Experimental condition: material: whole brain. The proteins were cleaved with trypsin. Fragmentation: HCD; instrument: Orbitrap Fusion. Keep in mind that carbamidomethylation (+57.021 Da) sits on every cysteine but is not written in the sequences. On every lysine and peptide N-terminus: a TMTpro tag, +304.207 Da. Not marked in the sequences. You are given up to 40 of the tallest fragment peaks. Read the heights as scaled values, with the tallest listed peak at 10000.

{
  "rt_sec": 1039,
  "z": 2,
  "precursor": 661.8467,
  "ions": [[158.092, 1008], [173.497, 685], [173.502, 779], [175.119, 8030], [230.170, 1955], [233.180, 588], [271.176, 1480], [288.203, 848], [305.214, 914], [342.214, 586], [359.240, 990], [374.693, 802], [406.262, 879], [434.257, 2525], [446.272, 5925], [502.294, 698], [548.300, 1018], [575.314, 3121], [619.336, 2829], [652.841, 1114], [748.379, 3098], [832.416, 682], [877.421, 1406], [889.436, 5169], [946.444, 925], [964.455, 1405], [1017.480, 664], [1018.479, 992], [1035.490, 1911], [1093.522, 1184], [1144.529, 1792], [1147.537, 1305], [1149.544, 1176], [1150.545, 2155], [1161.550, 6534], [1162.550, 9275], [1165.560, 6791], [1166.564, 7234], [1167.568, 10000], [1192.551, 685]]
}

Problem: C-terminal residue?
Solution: Arginine [R].

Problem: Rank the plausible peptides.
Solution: EGGAEESAIR
Match probability: 99%

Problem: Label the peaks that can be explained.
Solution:
mz,ion
175.119,y(1)
288.203,y(2)
359.240,y(3)
446.272,y(4)
575.314,y(5)
832.416,y(8)
889.436,y(9)
434.257,b(1)
548.300,b(3)
619.336,b(4)
748.379,b(5)
877.421,b(6)
964.455,b(7)
1035.490,b(8)
158.092,y(1)-NH3
271.176,y(2)-NH3
342.214,y(3)-NH3
946.444,b(7)-H2O
1017.480,b(8)-H2O
406.262,a(1)
652.841,precursor-H2O++
305.214,whole tag

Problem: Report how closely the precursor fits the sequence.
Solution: -0.8 ppm, based on a calculated m/z of 661.8472.